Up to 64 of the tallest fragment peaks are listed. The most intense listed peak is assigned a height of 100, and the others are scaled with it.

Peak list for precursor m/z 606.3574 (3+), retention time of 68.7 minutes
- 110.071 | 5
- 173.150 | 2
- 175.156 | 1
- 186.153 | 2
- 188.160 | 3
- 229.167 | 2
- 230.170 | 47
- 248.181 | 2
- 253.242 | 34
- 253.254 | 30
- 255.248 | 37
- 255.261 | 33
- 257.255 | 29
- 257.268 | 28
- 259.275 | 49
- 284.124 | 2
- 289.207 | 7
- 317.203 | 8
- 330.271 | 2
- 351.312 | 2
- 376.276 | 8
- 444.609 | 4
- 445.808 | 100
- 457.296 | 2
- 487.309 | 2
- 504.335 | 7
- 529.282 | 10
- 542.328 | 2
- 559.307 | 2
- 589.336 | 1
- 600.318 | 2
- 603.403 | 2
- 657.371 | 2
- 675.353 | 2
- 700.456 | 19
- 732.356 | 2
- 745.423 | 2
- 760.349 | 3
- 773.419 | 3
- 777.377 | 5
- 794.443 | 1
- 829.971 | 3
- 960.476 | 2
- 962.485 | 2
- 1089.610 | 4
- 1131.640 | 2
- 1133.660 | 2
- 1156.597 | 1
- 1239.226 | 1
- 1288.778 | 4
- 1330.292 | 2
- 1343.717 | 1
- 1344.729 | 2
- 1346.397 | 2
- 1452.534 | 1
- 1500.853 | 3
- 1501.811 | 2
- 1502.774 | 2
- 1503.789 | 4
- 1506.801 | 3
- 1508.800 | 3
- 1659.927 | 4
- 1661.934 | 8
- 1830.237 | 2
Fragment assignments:
376.276 y1
504.335 y2
603.403 y3
700.456 y4
1288.778 y7
1500.853 y9
317.203 b1
529.282 b3
600.318 b4
760.349 b5
559.307 b6(2+)
657.371 b8(2+)
487.309 y2-17
289.207 a1
732.356 a5
230.170 intact tag
Top hit: (tmt)-SPDAC(cam)K(tmt)PVQK(tmt)
How sure: probable, 90%
Modified residues: a TMT 6/10/11-plex tag on the N-terminus, carbamidomethylation on C5, a TMT 6/10/11-plex tag on K6 and a TMT 6/10/11-plex tag on K10
Chemical formula: C71[13C]12H140N17[15N]3O22S
Precursor error: +1.0 ppm
Bond coverage: 8 of 9
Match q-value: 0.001
Taxon: Mytilus galloprovincialis
Cleavage: one end was not made by the enzyme

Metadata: The sample analysed here came from Mytilus galloprovincialis. Recorded for this sample: material: oocytes; multiplexed conditions: seawater control, DMSO 1.5 M, ethylene glycol 1.5 M, each cryoprotectant with flash freezing or monitored slow freezing; fraction: 6. Protease: trypsin. What were the spectra measured on? LTQ Orbitrap Elite.